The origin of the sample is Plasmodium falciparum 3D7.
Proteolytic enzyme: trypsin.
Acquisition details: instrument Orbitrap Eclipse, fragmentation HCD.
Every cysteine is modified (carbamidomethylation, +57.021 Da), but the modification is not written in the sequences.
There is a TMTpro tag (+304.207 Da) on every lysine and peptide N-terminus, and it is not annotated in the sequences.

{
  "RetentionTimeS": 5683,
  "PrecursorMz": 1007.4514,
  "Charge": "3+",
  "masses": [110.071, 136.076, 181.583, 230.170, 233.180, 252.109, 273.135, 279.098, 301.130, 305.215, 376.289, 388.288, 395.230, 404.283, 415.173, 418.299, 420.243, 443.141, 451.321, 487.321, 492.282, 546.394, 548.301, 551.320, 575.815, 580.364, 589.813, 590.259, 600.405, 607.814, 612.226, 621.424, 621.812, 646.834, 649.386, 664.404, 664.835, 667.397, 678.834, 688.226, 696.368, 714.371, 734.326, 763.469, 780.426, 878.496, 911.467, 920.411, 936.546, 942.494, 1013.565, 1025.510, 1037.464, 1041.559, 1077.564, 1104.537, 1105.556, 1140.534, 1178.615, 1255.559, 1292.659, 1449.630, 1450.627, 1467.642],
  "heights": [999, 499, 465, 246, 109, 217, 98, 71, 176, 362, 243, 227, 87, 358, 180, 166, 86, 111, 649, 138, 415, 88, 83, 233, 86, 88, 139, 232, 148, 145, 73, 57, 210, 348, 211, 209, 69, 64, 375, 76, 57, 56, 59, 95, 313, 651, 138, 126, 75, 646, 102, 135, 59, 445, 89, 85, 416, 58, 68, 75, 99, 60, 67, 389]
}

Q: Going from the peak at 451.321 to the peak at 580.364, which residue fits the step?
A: A residue mass of 129.043, that of glutamate (E), matches the observed gap of 129.043.

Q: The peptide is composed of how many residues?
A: Length: 19 residues.

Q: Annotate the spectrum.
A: y1 +K at 451.321 | y2 +E at 580.364 | b1 +V at 404.283 | b2 +M(+15.99) at 551.320 | b3 +I at 664.404 | b5 +YD at 942.494 | b6 +Y at 1105.556 | b7++ +H at 621.812 | b8++ +N at 678.834 | y3-H3PO4 at 649.386 | y4-H3PO4 at 780.426 | y5-H3PO4 at 911.467 | y6-H3PO4 at 1025.510 | y7-H3PO4 at 1140.534 | y8-H3PO4 at 1255.559 | y10-H3PO4 at 1467.642 | y10-H3PO4++ at 734.326 | b2-CH4SO at 487.321 | b3-CH4SO at 600.405 | b4-CH4SO at 763.469 | b5-CH4SO at 878.496 | b6-CH4SO at 1041.559 | b7-CH4SO at 1178.615 | b8-CH4SO at 1292.659 | a1 at 376.289 | a6 at 1077.564 | internal HN at 252.109 | internal YH-CO at 273.135 | internal YD at 279.098 | internal YH at 301.130 | internal YHN at 415.173 | internal PDDD at 443.141 | internal PDDDNM at 688.226 | imm(H) at 110.071 | imm(Y) at 136.076 | cleaved tag at 305.215

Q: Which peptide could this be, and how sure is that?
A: VM(+15.99)IYDYHNVPDDDNMMS(+79.97)EK
Match confidence: 99%